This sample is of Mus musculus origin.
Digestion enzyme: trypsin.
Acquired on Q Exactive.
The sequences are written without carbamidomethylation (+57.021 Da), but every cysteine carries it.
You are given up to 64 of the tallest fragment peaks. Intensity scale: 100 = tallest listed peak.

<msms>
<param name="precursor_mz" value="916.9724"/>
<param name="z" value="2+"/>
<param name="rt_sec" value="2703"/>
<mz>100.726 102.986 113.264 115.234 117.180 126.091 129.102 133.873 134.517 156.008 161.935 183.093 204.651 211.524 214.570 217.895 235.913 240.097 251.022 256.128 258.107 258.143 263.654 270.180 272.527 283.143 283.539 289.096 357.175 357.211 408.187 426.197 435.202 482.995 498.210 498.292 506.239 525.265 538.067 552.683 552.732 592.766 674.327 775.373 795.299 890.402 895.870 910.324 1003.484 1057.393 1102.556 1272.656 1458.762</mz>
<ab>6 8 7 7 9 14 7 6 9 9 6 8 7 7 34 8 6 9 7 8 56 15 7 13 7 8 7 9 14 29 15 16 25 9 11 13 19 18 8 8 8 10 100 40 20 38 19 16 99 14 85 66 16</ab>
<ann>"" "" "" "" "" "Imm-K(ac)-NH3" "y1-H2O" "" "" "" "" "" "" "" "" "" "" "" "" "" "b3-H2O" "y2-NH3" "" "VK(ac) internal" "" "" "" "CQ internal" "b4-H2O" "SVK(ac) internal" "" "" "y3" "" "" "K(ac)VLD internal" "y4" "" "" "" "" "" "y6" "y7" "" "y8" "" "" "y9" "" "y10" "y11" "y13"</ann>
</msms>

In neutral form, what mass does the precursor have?
The m/z less the proton mass (1.00728), all multiplied by 2, is 1831.930 Da.

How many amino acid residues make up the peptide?
It has 17 residues.

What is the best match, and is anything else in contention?
  SSTVSVK(ac)VLDTPAACQK, 99%

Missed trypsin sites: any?
The peptide contains none.

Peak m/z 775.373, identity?
Identity of m/z 775.373: y7 - the last 7 residues (TPAACQK), charge 1+.